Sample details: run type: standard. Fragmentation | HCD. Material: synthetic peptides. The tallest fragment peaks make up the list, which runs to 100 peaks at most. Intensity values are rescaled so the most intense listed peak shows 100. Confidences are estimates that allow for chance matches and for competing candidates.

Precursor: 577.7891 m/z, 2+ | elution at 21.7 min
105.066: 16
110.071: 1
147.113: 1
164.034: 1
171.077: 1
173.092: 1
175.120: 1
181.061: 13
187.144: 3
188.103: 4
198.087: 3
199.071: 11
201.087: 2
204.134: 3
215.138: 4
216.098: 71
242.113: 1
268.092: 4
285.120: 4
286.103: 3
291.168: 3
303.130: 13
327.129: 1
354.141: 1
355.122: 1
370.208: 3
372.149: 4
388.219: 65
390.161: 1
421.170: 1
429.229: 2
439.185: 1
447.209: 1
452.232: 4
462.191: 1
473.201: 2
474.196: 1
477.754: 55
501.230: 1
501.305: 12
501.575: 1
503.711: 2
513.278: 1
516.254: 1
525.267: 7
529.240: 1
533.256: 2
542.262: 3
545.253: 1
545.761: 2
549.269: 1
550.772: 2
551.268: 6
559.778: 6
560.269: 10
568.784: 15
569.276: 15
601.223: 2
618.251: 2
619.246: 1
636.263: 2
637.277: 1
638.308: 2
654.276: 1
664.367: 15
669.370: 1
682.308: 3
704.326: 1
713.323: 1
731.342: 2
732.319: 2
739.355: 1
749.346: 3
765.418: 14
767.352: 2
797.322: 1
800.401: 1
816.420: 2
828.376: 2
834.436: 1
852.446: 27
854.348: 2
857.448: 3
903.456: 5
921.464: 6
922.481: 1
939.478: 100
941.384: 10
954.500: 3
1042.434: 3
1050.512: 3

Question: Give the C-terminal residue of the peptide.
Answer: Lysine (K)

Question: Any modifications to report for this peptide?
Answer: The answer is no.

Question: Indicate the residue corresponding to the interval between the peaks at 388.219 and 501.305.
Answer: The residue mass of leucine or isoleucine (L/I) is 113.084, which matches the gap of 113.086.

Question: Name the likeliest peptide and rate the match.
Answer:
1. SQSSTYLPSGK (confidence 0.99)

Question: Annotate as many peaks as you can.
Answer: 147.113 [y1]; 188.103 [a2]; 198.087 [b2-H2O]; 199.071 [b2-NH3]; 204.134 [y2]; 216.098 [b2]; 242.113 [int. PSG]; 285.120 [b3-H2O]; 286.103 [b3-NH3]; 291.168 [y3]; 303.130 [b3]; 370.208 [y4-H2O]; 372.149 [b4-H2O]; 388.219 [y4]; 390.161 [b4]; 439.185 [int. SSTY]; 473.201 [b5-H2O]; 501.305 [y5]; 525.267 [y10-H2O²⁺]; 568.784 [prec-H2O²⁺]; 569.276 [prec-NH3²⁺]; 636.263 [b6-H2O]; 654.276 [b6]; 664.367 [y6]; 749.346 [b7-H2O]; 765.418 [y7]; 767.352 [b7]; 834.436 [y8-H2O]; 852.446 [y8]; 921.464 [y9-H2O]; 939.478 [y9]; 1050.512 [y10-NH3]